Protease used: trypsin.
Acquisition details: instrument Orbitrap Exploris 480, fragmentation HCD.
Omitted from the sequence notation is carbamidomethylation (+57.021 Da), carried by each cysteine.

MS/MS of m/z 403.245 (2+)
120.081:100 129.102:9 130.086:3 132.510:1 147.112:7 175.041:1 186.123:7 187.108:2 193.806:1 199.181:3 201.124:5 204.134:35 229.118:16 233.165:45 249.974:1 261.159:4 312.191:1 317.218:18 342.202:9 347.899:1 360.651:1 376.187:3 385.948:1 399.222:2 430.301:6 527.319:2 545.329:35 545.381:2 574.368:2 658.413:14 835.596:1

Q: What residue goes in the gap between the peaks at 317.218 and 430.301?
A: Taking the difference yields 113.083, in agreement with leucine or isoleucine (L/I), residue mass 113.084.

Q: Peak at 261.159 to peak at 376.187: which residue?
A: The difference is 115.028, which corresponds to aspartate (D), residue mass 115.027.

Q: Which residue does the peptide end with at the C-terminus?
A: K (lysine).

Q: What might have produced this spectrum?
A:
- FIDLIGK (prob. 85%)
- FLDLLGK (prob. 15%)
These differ only by I and L, which have the same mass.

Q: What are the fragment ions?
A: 147.11 -> y1+; 204.13 -> y2+; 317.22 -> y3+; 430.30 -> y4+; 545.33 -> y5+; 658.41 -> y6+; 261.16 -> b2+; 376.19 -> b3+; 129.10 -> y1-H2O+; 130.09 -> y1-NH3+; 186.12 -> y2-H2O+; 187.11 -> y2-NH3+; 527.32 -> y5-H2O+; 233.17 -> a2+; 201.12 -> internal ID-CO; 229.12 -> internal ID; 342.20 -> internal IDL; 399.22 -> internal DLIG; 120.08 -> F immonium

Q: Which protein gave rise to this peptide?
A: Translation initiation factor eIF2B subunit beta (LOC113492244, A0A7E5VAX0), residues 15 to 21.

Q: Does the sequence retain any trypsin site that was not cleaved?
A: None were missed.

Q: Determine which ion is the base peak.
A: For m/z 120.081, the assignment is F immonium: the immonium ion of phenylalanine.